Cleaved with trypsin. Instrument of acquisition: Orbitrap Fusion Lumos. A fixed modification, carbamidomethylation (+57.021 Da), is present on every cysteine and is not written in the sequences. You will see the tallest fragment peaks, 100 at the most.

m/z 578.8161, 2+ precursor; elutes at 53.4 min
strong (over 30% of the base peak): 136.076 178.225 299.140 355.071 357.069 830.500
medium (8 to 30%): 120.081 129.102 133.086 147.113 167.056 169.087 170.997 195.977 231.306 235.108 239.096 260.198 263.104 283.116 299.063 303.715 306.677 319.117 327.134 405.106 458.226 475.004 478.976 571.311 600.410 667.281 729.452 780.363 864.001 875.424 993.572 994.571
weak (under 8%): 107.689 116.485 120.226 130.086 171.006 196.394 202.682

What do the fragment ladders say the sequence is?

The precursor sits at m/z 578.8161 with charge 2+, so the neutral mass is 1155.618 Da.

y ladder as read from the C-terminus, with water plus a proton (19.018) as the base:
y1 147.113: +128.095 = K
y2 260.198: +113.085 = L/I
y ion 600.410: +340.212 = a stretch of undetermined residues
y ion 729.452: +129.042 = E
y ion 830.500: +101.048 = T
y ion 993.572: +163.072 = Y
Last y ion to MH+: 163.05 = Y

Sequence with mass gaps: YYTE[340.212 Da]LK. L is written for L/I.

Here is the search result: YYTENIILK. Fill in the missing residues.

340.212: NII, 340.211 by calculation
Peptide mass: 1155.618 Da (calculated).

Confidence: 0.99
Ions assigned:
136.076  Y immonium
299.140  a2+
830.500  y7+
458.226  int TENI
729.452  y6+
147.113  y1+
994.571  y8+ iso1
260.198  y2+
600.410  y5+
993.572  y8+
129.102  y1-H2O+
327.134  b2+
130.086  y1-NH3+